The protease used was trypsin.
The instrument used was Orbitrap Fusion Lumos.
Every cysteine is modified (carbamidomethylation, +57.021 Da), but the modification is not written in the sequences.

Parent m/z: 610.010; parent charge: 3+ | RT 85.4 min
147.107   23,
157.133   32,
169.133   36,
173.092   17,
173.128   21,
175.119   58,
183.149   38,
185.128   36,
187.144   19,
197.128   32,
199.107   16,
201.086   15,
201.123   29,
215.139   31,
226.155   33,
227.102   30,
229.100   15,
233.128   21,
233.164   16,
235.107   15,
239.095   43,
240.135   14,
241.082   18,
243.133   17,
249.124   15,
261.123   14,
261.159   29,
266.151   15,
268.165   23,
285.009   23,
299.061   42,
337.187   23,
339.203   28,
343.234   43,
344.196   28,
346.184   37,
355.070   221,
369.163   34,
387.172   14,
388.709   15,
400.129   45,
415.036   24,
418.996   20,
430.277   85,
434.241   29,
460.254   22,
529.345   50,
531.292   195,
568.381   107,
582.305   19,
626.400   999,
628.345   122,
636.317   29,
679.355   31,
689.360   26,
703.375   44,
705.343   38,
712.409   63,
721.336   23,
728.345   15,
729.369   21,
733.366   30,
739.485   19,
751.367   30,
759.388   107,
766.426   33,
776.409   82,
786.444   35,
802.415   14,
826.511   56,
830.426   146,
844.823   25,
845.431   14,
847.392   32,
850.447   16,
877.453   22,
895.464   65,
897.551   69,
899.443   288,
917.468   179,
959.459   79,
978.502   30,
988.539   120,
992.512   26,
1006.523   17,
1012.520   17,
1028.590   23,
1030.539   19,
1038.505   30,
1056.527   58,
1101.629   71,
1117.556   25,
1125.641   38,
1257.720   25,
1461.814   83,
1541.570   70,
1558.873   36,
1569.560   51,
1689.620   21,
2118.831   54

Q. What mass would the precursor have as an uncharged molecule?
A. 1827.008 Da, obtained as 3 × (m/z − 1.00728).

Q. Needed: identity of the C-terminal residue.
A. Arginine (R)

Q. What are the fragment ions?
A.
| m/z | ion |
|---|---|
| 175.119 | y1 +R |
| 430.277 | y4 +AAI |
| 529.345 | y5 +V |
| 626.400 | y6 +P |
| 739.485 | y7 +I |
| 826.511 | y8 +S |
| 897.551 | y9 +A |
| 1028.590 | y10 +M |
| 1125.641 | y11 +P |
| 1461.814 | y15 |
| 1558.873 | y16 +P |
| 173.092 | b2 +AT |
| 703.375 | b8 |
| 240.135 | internal PAA |
| 266.151 | internal PPA |
| 268.165 | internal PVA |
| 337.187 | internal PPAA |
| 339.203 | internal PVAA |
| 387.172 | internal PMAS |
| 434.241 | internal PPPAA |
| 460.254 | internal PPPPA |
| 531.292 | internal PPPPAA |

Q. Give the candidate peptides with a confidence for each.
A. {"ATPPPPAAPMASIPVAAIR": 0.99}